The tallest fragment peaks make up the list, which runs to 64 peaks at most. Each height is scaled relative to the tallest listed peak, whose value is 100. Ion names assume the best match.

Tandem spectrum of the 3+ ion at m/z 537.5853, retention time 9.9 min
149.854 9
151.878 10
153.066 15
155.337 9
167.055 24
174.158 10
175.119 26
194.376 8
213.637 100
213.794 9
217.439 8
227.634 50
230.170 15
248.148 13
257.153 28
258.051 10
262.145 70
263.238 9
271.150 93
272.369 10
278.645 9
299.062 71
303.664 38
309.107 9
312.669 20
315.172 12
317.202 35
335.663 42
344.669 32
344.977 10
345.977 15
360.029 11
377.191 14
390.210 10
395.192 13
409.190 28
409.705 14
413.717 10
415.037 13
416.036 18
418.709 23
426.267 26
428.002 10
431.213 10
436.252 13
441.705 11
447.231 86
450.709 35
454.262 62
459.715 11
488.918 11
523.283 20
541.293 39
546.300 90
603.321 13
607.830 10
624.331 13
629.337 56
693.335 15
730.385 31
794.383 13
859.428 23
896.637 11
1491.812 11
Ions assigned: y1 175.119, b2++ 227.634, cleaved tag 230.170, b3-H2O++ 262.145, b3++ 271.150, b1 317.202, b4-H2O++ 335.663, b4++ 344.669, y3 390.210, b5++ 409.190, a2 426.267, b2-H2O 436.252, y4 447.231, b6-H2O++ 450.709, b2 454.262, b6++ 459.715, b3-H2O 523.283, b3 541.293, y5 546.300, b4-CH4SO 624.331, y6-CH4SO 629.337, y6 693.335, y7-CH4SO 730.385, y7 794.383, y8-CH4SO 859.428
Match: [TMT6plex]-SHSM[Oxidation]ETM[Oxidation]VGSQR, high, 99%
PTMs: a TMT 6/10/11-plex tag on the N-terminus, oxidation on M4 and oxidation on M7
Mass error: -3.1 ppm
Explained intensity: 59%
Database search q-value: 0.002
Order not shown by the fragments: S10-Q11

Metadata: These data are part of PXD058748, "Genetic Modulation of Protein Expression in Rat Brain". The sample originates from Rattus norvegicus. Sample conditions: material: whole brain. Digest: trypsin. How were the spectra acquired? On Orbitrap Fusion, using HCD.